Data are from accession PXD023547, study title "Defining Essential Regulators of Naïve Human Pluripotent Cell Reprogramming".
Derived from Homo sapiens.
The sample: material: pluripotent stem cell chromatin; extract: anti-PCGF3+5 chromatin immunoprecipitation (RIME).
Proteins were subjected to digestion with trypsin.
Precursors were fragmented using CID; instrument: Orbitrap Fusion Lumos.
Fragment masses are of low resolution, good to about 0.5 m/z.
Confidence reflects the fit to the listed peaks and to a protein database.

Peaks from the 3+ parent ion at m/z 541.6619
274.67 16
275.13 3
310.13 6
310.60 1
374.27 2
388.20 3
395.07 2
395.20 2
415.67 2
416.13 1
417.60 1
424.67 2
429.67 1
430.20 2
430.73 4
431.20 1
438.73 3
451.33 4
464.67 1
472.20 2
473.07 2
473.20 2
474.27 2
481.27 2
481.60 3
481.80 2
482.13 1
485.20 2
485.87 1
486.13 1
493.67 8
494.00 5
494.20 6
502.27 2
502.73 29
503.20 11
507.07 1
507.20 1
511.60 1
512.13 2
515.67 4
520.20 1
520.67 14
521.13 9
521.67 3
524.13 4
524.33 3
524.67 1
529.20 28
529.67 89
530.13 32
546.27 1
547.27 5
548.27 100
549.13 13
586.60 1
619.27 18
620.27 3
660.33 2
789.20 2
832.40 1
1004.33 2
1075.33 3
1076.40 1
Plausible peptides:
#1 K(+304.21)LNESQAPK(+304.21) [moderate, 75%]
#2 (+304.21)-KLNESQAPK(+304.21) [very low, 5%]
#3 other [very low, 20%]
Positional isomers that this scan does not fully resolve.
Precursor neutral mass: 1621.964 Da
Peak identities for the first candidate:
274.67 16 y2^2+
275.13 3 unknown
310.13 6 y3^2+
310.60 1 unknown
374.27 2 y4^2+
388.20 3 unknown
395.07 2 b4^2+
395.20 2 unknown
415.67 2 unknown
416.13 1 unknown
417.60 1 unknown
424.67 2 unknown
429.67 1 unknown
430.20 2 unknown
430.73 4 unknown
431.20 1 unknown
438.73 3 b5^2+
451.33 4 y1
464.67 1 unknown
472.20 2 unknown
473.07 2 unknown
473.20 2 unknown
474.27 2 unknown
481.27 2 unknown
481.60 3 unknown
481.80 2 unknown
482.13 1 unknown
485.20 2 unknown
485.87 1 unknown
486.13 1 unknown
493.67 8 b6-18^2+
494.00 5 unknown
494.20 6 unknown
502.27 2 unknown
502.73 29 b6^2+
503.20 11 unknown
507.07 1 unknown
507.20 1 unknown
511.60 1 unknown
512.13 2 unknown
515.67 4 unknown
520.20 1 unknown
520.67 14 unknown
521.13 9 unknown
521.67 3 unknown
524.13 4 unknown
524.33 3 unknown
524.67 1 unknown
529.20 28 b2-17 or b7-18^2+
529.67 89 unknown
530.13 32 y2-18 or y7-18^2+
546.27 1 unknown
547.27 5 unknown
548.27 100 y2
549.13 13 y2 13C
586.60 1 unknown
619.27 18 y3
620.27 3 y3 13C
660.33 2 unknown
789.20 2 unknown
832.40 1 unknown
1004.33 2 unknown
1075.33 3 b7
1076.40 1 b7 13C